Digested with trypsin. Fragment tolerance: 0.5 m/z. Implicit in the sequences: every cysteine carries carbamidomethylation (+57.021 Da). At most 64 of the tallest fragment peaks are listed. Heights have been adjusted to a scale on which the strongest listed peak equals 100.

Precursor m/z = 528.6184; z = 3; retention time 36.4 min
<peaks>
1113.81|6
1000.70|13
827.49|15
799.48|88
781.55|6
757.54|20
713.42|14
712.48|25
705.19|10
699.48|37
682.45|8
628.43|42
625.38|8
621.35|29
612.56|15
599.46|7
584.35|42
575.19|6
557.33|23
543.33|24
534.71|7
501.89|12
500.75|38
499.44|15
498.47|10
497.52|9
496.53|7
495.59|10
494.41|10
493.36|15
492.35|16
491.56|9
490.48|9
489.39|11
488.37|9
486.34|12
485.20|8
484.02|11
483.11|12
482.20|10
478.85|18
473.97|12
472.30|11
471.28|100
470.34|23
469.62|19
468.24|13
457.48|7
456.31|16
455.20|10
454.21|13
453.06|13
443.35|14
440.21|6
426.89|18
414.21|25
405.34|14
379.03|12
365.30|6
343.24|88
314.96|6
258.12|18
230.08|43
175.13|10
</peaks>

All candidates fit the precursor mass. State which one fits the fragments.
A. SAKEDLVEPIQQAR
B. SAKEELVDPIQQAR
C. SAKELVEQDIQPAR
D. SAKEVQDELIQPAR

(C)

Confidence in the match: 99%
Assignments:
- y1, 175.13
- b6²⁺, 314.96
- y3, 343.24
- y7²⁺, 414.21
- b8²⁺, 443.35
- y4, 471.28
- y4 iso1, 472.30
- y8²⁺, 478.85
- b9²⁺, 500.75
- b10²⁺, 557.33
- y5, 584.35
- b11-H2O²⁺, 612.56
- b11²⁺, 621.35
- b6, 628.43
- y6, 699.48
- b7, 757.54
- y7, 827.49
- b10, 1113.81